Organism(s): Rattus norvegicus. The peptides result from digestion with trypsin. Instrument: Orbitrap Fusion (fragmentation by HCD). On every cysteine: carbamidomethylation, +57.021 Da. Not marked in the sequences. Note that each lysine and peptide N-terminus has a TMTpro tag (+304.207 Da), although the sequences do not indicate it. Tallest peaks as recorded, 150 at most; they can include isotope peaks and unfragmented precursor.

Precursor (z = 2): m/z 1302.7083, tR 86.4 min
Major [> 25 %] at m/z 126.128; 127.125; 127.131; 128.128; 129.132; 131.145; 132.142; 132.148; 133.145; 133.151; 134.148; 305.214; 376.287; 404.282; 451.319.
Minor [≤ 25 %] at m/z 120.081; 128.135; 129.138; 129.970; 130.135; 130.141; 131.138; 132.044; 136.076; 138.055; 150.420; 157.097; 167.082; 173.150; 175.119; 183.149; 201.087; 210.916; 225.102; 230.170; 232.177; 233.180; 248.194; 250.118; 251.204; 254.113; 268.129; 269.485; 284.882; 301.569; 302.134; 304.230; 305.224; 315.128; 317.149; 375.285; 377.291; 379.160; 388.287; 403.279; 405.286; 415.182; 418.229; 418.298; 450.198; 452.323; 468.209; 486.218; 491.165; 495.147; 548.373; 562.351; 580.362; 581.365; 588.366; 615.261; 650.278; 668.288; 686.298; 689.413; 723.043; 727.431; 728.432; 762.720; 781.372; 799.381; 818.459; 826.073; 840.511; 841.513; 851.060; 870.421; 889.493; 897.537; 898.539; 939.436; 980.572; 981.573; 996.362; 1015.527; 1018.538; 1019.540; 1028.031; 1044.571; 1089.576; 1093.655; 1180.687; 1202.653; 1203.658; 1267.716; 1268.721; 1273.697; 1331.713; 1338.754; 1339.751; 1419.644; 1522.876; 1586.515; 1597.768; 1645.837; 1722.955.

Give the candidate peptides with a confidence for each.
VPSTEAEALASSLM[Oxidation]GLFEK
ID confidence: 0.99

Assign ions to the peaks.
[(120.081, "immonium F"), (126.128, "reporter"), (127.125, "reporter"), (127.131, "reporter"), (128.128, "reporter"), (128.135, "reporter"), (129.132, "reporter"), (129.138, "reporter"), (130.135, "reporter"), (130.141, "reporter"), (131.138, "reporter"), (131.145, "reporter"), (132.142, "reporter"), (132.148, "reporter"), (133.145, "reporter"), (133.151, "reporter"), (134.148, "reporter"), (201.087, "int EA"), (302.134, "int TEA"), (305.214, "intact tag"), (376.287, "a1"), (377.291, "a1 13C"), (404.282, "b1"), (405.286, "b1 13C"), (415.182, "int PSTE"), (451.319, "y1"), (452.323, "y1 13C"), (486.218, "int PSTEA"), (562.351, "y2-18"), (580.362, "y2"), (581.365, "y2 13C"), (588.366, "b3"), (615.261, "int PSTEAE"), (689.413, "b4"), (727.431, "y3"), (728.432, "y3 13C"), (818.459, "b5"), (840.511, "y4"), (841.513, "y4 13C"), (889.493, "b6"), (897.537, "y5"), (898.539, "y5 13C"), (980.572, "y6-64"), (981.573, "y6-64 13C"), (1018.538, "b7"), (1019.540, "b7 13C"), (1044.571, "y6"), (1089.576, "b8"), (1093.655, "y7-64"), (1180.687, "y8-64"), (1202.653, "b9"), (1203.658, "b9 13C"), (1267.716, "y9-64"), (1268.721, "y9-64 13C"), (1273.697, "b10"), (1331.713, "y9"), (1338.754, "y10-64"), (1339.751, "y10-64 13C"), (1522.876, "y12-64"), (1722.955, "y14-64")]

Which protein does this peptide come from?
Rab GDP dissociation inhibitor beta (Gdi2, P50399), residues 119 to 137.

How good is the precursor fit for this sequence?
By calculation the m/z is 1302.7080, which means an error of +0.3 ppm.

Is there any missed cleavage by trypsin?
The peptide contains none.

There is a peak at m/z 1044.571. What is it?
The peak at m/z 1044.571 belongs to y6, i.e. the last 6 residues (MGLFEK), charge 1+.